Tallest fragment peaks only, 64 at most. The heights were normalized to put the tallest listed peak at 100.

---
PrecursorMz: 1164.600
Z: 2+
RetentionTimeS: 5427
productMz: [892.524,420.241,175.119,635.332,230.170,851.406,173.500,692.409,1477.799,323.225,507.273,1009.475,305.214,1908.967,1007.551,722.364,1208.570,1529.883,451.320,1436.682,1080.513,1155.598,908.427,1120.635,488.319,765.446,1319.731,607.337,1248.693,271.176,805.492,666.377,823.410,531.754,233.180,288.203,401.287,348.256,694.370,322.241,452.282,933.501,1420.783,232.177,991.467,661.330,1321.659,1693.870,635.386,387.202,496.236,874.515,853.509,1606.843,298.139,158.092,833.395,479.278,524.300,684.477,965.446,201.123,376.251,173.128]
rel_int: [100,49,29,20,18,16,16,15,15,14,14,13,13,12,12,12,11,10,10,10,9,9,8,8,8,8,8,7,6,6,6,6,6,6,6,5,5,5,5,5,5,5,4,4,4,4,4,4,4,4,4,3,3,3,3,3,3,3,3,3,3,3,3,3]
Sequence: [+304.2071]-DSQSEGTAQLDSIGFSIIR
Confidence: 0.99
Chemical formula: C93[13C]7H163N25[15N]2O36; Monoisotopic mass: 2327.1930 Da; Share of listed intensity explained: 77%; Cleavages seen: 18 of 18; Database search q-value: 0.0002; Source protein: Rho GTPase-activating protein 26 (Arhgap26, A0A8I6APL5); Measured neutral mass: 2327.185 Da; Order taken from the database: none
Fragment ions: 158.092 is y1-NH3; 173.128 is internal-SI-CO; 175.119 is y1; 201.123 is internal-SI; 271.176 is y2-NH3; 288.203 is y2; 305.214 is whole tag; 401.287 is y3; 420.241 is b1; 479.278 is a2; 488.319 is y4; 507.273 is b2; 607.337 is a3; 635.332 is b3; 635.386 is y5; 692.409 is y6; 694.370 is a4; 722.364 is b4; 805.492 is y7; 823.410 is a5; 833.395 is b5-H2O; 851.406 is b5; 874.515 is y8-H2O; 892.524 is y8; 908.427 is b6; 991.467 is b7-H2O; 1007.551 is y9; 1009.475 is b7; 1080.513 is b8; 1120.635 is y10; 1155.598 is parent-H2O^2+; 1208.570 is b9; 1248.693 is y11; 1319.731 is y12; 1321.659 is b10; 1420.783 is y13; 1436.682 is b11; 1477.799 is y14; 1606.843 is y15; 1693.870 is y16; 1908.967 is y18

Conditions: Organism(s): Rattus norvegicus. Sample details: material: whole brain. The protease here was trypsin. Which instrument and fragmentation? Orbitrap Fusion and HCD.